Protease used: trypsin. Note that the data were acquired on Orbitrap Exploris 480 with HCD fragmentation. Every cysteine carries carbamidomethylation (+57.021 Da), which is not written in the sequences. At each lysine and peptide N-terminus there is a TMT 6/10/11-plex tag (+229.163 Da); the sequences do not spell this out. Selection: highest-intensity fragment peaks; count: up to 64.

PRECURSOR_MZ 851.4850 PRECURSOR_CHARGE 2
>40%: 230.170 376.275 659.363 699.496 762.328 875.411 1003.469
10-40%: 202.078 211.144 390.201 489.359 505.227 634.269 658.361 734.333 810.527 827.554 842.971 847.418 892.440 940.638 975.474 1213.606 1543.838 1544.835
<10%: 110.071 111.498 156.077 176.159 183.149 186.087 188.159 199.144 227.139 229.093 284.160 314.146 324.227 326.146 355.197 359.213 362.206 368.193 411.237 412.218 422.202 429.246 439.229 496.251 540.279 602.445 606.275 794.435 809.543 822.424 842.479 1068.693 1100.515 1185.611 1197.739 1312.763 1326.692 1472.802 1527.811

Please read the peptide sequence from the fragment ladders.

The precursor at m/z 851.4850 with charge 2+ has a neutral mass of 1700.955 Da.

y series, C-terminal end first, starting from the mass of water plus a proton (19.018):
y1 376.275: +357.257 = K(+229.16)
y2 489.359: +113.084 = L/I
y3 602.445: +113.086 = L/I
y4 699.496: +97.051 = P
y5 827.554: +128.058 = Q
y6 940.638: +113.084 = L/I
y7 1068.693: +128.055 = Q
y8 1197.739: +129.046 = E
y9 1312.763: +115.024 = D
Whole peptide (MH+) minus the last y ion: 389.20 = C(+57.02) with the terminal +229.16

Reading from the N-terminal end, the b series starts at a proton (1.007):
b1 390.201: +389.194 = C(+57.02) with the terminal +229.16
b2 505.227: +115.026 = D
b3 634.269: +129.042 = E
b4 762.328: +128.059 = Q
b5 875.411: +113.083 = L/I
b6 1003.469: +128.058 = Q
b7 1100.515: +97.046 = P
b8 1213.606: +113.091 = L/I
b9 1326.692: +113.086 = L/I
Last b ion to MH+ minus water: 357.26 = K(+229.16)

The match is CDEQLQPILK (calculated mass 1700.954 Da). The steps do not tell L from I, so the letters chosen there are not shown by the ladders.

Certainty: almost certain
Assigned peaks: y(1) +K at 376.275, y(2) +L at 489.359, y(3) +I at 602.445, y(4) +P at 699.496, y(5) +Q at 827.554, y(6) +L at 940.638, y(7) +Q at 1068.693, y(8) +E at 1197.739, y(9) +D at 1312.763, b(1) +C at 390.201, b(2) +D at 505.227, b(3) +E at 634.269, b(4) +Q at 762.328, b(5) +L at 875.411, b(6) +Q at 1003.469, b(7) +P at 1100.515, b(8) +I at 1213.606, b(9) +L at 1326.692, y(5)-NH3 at 810.527, a(1) at 362.206, a(3) at 606.275, a(4) at 734.333, a(5) at 847.418, a(6) at 975.474, a(8) at 1185.611, precursor-H2O++ at 842.479, precursor-NH3++ at 842.971, internal PI-CO at 183.149, internal PI at 211.144, internal PIL at 324.227, whole tag at 230.170